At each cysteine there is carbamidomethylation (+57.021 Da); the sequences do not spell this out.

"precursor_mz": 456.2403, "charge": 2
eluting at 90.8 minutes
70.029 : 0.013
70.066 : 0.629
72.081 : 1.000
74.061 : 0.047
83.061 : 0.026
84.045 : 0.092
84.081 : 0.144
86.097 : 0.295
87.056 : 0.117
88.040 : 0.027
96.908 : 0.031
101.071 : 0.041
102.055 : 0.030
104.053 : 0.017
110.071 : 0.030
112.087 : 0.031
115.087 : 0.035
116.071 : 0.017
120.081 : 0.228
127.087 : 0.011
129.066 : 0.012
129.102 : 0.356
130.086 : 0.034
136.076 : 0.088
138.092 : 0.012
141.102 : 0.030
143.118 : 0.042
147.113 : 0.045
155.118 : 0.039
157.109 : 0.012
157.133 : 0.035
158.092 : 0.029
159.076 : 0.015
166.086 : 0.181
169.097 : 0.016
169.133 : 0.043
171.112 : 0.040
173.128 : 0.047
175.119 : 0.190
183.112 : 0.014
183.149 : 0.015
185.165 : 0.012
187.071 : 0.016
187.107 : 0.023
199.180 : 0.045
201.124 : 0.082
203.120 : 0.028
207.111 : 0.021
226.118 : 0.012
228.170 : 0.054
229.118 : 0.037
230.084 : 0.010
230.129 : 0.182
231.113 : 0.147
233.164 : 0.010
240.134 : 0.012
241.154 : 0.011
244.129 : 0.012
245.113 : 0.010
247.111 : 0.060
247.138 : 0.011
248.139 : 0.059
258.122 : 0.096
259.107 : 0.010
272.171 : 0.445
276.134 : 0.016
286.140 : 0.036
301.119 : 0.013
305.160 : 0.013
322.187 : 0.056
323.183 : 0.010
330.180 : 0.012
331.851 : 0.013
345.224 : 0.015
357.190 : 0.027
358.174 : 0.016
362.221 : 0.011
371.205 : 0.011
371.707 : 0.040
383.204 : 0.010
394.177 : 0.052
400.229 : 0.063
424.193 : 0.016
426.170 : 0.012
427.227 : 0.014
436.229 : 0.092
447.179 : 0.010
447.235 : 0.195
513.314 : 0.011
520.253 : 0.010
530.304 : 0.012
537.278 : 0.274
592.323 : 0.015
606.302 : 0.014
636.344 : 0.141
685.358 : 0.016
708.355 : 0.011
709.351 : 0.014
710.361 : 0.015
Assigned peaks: {"immonium V": 72.081, "immonium T": 74.061, "immonium Q-NH3": 84.045, "immonium N": 87.056, "a1": 101.071, "immonium R-NH3": 112.087, "immonium F": 120.081, "y1-H2O": 157.109, "y1-NH3": 158.092, "y1": 175.119, "a2": 248.139, "b2-H2O": 258.122, "b2-NH3": 259.107, "b2": 276.134, "y2-NH3": 305.160, "y2": 322.187, "b3-H2O": 357.190, "b3-NH3": 358.174, "y6-H2O^2+": 383.204, "y3": 436.229, "precursor-H2O^2+": 447.235, "y4-NH3": 520.253, "y4": 537.278, "y5": 636.344}
Candidate peptides: {"QFVTNFR": "98%"}
Elemental formula: C42H62N12O11; Calculated mass: 910.4661 Da; Error: -0.1 ppm; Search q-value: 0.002; Residues the ladder does not order: Q1-F2

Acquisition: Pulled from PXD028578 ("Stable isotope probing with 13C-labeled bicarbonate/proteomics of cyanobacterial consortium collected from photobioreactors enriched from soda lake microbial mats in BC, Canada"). Sampled organism(s): Phormidium sp. OSCR. Experimental condition: material: cell pellet; treatment: 13C-bicarbonate (2% 13C); setting: stirred photobioreactor, 16:8 h light:dark. Cleavage enzyme: trypsin. Data were collected with HCD fragmentation on Q Exactive.